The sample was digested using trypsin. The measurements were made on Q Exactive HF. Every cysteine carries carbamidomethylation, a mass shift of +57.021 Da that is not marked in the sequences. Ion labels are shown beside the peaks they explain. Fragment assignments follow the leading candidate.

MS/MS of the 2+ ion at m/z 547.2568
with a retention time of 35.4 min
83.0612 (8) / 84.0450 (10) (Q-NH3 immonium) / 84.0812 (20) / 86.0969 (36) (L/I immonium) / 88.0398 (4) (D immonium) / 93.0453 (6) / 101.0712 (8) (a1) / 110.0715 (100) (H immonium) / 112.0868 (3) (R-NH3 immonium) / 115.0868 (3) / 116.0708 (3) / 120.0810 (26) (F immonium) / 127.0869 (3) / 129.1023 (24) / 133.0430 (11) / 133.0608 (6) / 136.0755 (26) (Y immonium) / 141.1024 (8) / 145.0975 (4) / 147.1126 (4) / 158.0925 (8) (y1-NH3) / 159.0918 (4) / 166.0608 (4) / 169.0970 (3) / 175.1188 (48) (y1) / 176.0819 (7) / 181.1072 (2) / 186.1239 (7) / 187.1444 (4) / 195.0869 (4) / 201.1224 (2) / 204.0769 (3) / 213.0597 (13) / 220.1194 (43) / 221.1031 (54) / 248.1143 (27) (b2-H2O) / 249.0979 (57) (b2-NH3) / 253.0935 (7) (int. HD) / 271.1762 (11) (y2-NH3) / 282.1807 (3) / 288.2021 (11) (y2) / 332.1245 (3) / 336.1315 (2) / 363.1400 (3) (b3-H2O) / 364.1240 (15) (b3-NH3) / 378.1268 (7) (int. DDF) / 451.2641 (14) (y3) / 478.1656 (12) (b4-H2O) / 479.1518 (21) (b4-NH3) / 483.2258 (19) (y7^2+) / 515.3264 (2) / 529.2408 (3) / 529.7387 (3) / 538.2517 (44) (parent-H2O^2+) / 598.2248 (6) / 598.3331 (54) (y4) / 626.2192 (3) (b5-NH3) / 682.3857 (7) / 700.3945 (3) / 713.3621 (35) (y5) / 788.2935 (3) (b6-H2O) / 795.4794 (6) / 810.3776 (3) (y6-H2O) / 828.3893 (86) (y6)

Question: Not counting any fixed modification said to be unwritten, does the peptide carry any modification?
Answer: No modification to report.

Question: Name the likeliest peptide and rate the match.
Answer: QHDDFYLR [99%]

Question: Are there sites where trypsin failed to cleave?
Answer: None were missed.

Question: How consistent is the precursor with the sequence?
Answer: The calculated m/z comes out at 547.2567, for an error of +0.2 ppm.